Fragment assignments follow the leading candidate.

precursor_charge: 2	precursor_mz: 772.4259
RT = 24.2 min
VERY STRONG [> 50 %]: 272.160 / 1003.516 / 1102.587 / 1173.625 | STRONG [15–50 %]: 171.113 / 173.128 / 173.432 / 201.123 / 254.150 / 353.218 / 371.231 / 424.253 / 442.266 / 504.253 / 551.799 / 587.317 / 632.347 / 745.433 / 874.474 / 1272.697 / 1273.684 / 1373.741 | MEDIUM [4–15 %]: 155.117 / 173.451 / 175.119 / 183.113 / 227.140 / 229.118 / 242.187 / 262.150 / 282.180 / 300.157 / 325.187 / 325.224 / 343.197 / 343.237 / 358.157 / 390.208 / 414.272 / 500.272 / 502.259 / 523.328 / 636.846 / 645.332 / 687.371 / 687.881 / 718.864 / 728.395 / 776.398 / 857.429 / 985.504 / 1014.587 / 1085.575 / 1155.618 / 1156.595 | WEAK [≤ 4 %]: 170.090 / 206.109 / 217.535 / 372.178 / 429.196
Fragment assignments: {"175.119": "y(1)", "262.150": "y(2)", "390.208": "y(3)", "504.253": "y(4)", "632.347": "y(5)", "745.433": "y(6)", "874.474": "y(7)", "1003.516": "y(8)", "502.259": "y(8)^2+", "1102.587": "y(9)", "551.799": "y(9)^2+", "1173.625": "y(10)", "587.317": "y(10)^2+", "1272.697": "y(11)", "636.846": "y(11)^2+", "1373.741": "y(12)", "687.371": "y(12)^2+", "171.113": "b(2)", "272.160": "b(3)", "371.231": "b(4)", "442.266": "b(5)", "728.395": "y(6)-NH3", "985.504": "y(8)-H2O", "1085.575": "y(9)-NH3", "1155.618": "y(10)-H2O", "1156.595": "y(10)-NH3", "254.150": "b(3)-H2O", "353.218": "b(4)-H2O", "424.253": "b(5)-H2O", "523.328": "b(6)-H2O", "414.272": "a(5)", "173.128": "internal VT-CO", "183.113": "internal VT-H2O", "201.123": "internal VT", "229.118": "internal VE", "242.187": "internal LK", "300.157": "internal AVE", "372.178": "internal EEL", "429.196": "internal AVEE", "500.272": "internal EELK"}
Best hit: AVTVAVEELKNQSR (confidence 0.99)
PTMs: none; Molecular formula: C65H114N20O23; Explained intensity: 83%; Backbone bonds with an ion: 12 of 13; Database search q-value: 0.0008; Source protein: Chaperonin GroEL (groEL, Q18CT5); Position in protein: 122-135; Order not shown by the fragments: A1-V2

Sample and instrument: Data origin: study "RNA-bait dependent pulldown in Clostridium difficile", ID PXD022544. Sample origin: Clostridioides difficile 630. Sample details: strain: 630; material: cell lysate; extract: RNA-bait pull-down eluate (streptavidin beads). Digestion of the proteins employed trypsin. MS instrument: Orbitrap Fusion | fragmentation: HCD.